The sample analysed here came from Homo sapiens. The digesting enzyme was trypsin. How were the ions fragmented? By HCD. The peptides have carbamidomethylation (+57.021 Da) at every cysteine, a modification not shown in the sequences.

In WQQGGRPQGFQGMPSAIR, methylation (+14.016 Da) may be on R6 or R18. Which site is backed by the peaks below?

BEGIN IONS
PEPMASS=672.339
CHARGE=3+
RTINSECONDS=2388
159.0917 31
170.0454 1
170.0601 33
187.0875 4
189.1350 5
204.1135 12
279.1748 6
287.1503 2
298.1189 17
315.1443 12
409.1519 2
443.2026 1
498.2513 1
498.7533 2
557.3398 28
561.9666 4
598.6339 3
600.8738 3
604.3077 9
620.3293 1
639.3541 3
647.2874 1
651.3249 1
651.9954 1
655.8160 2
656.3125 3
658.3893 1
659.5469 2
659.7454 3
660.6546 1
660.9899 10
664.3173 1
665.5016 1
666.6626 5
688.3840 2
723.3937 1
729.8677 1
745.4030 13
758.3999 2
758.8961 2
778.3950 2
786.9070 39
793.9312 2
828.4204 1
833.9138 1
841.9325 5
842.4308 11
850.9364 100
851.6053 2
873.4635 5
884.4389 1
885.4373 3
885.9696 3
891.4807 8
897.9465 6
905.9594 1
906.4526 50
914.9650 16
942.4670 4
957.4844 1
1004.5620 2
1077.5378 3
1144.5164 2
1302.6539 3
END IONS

Fits R18, not R6: y5^2+ at 279.1748, y5 at 557.3398 and y7 at 745.4030. So it is R18: WQQGGRPQGFQGMPSAIR(me).

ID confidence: 99%
Peak assignments:
| m/z | ion |
|---|---|
| 850.9364 | y16^2+ |
| 906.4526 | y17-NH3^2+ |
| 786.9070 | y15^2+ |
| 159.0917 | W immonium |
| 557.3398 | y5 |
| 298.1189 | b2-NH3 |
| 914.9650 | y17^2+ |
| 745.4030 | y7 |
| 315.1443 | b2 |
| 842.4308 | y16-NH3^2+ |
| 279.1748 | y5^2+ |
| 666.6626 | precursor-NH3^3+ |
| 873.4635 | y8 |
| 841.9325 | y16-H2O^2+ |
| 189.1350 | y1 |
| 1302.6539 | y12 |
| 1077.5378 | y10 |
| 287.1503 | a2 |
| 758.8961 | y14^2+ M+1 |
| 498.7533 | b9^2+ M+1 |
| 758.3999 | y14^2+ |
| 688.3840 | y6 |
| 778.3950 | y15-NH3^2+ |
| 655.8160 | b12-NH3^2+ |
| 664.3173 | b12^2+ |
| 498.2513 | b9^2+ |
| 443.2026 | b3 |
| 905.9594 | y17-H2O^2+ |